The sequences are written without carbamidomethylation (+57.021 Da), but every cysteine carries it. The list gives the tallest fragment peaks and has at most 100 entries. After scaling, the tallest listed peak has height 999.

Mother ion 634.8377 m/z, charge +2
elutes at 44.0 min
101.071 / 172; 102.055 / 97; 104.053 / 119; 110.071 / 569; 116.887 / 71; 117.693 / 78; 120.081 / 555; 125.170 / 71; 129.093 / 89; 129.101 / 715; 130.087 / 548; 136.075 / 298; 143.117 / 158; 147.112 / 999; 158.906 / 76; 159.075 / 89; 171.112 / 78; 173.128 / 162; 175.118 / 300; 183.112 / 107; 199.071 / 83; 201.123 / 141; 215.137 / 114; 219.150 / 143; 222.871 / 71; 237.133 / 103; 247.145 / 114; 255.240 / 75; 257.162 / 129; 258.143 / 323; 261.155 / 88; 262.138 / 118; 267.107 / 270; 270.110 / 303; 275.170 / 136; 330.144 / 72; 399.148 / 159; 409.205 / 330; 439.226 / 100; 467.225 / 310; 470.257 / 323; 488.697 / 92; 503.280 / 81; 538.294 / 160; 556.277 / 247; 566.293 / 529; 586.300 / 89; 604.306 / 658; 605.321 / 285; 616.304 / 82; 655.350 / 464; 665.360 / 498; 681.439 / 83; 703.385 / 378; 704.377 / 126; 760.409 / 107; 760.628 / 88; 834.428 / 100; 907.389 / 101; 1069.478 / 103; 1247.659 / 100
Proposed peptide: LSEHVVPTMQK 0.99
Modified residues: none
Chemical formula: C55H93N15O17S
Calculated monoisotopic mass: 1267.6595 Da
Precursor mass error: +1.1 ppm
Bonds covered: 7 of 10
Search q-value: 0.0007
Organism: Saccharomyces cerevisiae
Peaks accounted for:
mz,ion
101.071,imm(Q)
102.055,imm(E)
104.053,imm(M)
110.071,imm(H)
129.101,y1-H2O+
130.087,y1-NH3+
147.112,y1+
173.128,a2+
183.112,b2-H2O+
201.123,b2+
237.133,internal HV
257.162,y2-H2O+
258.143,y2-NH3+
267.107,internal EH
275.170,y2+
439.226,a4+
467.225,b4+
470.257,y8++
538.294,a5+
566.293,b5+
586.300,y5-H2O+
604.306,y5+
665.360,b6+
703.385,y6+

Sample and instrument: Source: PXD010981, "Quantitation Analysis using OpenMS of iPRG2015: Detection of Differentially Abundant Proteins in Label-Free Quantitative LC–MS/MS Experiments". Origin (species): Saccharomyces cerevisiae. Experimental condition: strain: S288c (ATCC 204508); material: tryptic digest of whole cells with spiked-in protein digests; spike-in mixture: sample 1. Peptides were produced with trypsin as the protease. The fragmentation method was HCD, and the measurements were made on Q Exactive.